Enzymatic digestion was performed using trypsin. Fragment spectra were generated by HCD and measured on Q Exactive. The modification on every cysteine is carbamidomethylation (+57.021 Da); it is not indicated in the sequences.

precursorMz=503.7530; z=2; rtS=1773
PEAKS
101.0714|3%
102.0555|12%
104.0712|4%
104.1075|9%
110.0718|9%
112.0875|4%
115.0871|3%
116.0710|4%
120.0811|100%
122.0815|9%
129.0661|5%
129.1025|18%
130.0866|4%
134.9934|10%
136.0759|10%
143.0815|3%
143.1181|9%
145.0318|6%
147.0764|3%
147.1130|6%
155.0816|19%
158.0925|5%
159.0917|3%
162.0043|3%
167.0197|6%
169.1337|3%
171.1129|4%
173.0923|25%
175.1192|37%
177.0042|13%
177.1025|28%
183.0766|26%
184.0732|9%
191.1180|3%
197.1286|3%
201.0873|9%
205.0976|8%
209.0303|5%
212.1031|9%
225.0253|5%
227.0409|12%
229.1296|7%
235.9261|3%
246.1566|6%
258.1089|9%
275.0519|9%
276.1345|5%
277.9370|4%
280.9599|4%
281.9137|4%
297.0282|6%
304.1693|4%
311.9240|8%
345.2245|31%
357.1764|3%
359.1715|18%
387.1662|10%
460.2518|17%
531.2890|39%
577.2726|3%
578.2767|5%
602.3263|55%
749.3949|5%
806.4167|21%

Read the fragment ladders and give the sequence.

Taking the precursor at m/z 503.7530 with its charge of 2+, we get a neutral mass of 1005.491 Da.

y series, read from the C-terminus, beginning at water plus a proton (19.018):
y1 175.1192: +156.1014 = R
y2 246.1566: +71.0374 = A
y3 345.2245: +99.0679 = V
y4 460.2518: +115.0273 = D
y5 531.2890: +71.0372 = A
y6 602.3263: +71.0373 = A
y7 749.3949: +147.0686 = F
y8 806.4167: +57.0218 = G
Taking the last y ion from MH+ leaves 200.08 = maybe A + E; order not shown

b series (read from the N-terminus; start 1.007, a proton):
b2 201.0873: +200.0800 = maybe A + E; order not shown
b3 258.1089: +57.0216 = G

Result: [200.0800 Da]GFAADVAR, incomplete where a mass is shown.

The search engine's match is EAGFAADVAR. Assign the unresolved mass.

The gap of 200.0800 is EA, calculated 200.080.
The peptide's calculated mass is 1005.488 Da.

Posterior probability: 99%
Annotation: 101.0714 internal AG-28 | 102.0555 a1 | 112.0875 Imm-R-17 | 115.0871 internal AA-28 | 120.0811 Imm-F | 129.0661 internal AG | 143.0815 internal AA | 143.1181 internal VA-28 | 158.0925 y1-17 | 171.1129 internal VA | 173.0923 a2 | 175.1192 y1 | 177.1025 internal GF-28 | 183.0766 b2-18 | 201.0873 b2 | 205.0976 internal GF | 229.1296 y2-17 | 246.1566 y2 | 258.1089 b3 | 276.1345 internal AGF | 345.2245 y3 | 357.1764 internal AADV | 387.1662 b4-18 | 460.2518 y4 | 531.2890 y5 | 602.3263 y6 | 749.3949 y7 | 806.4167 y8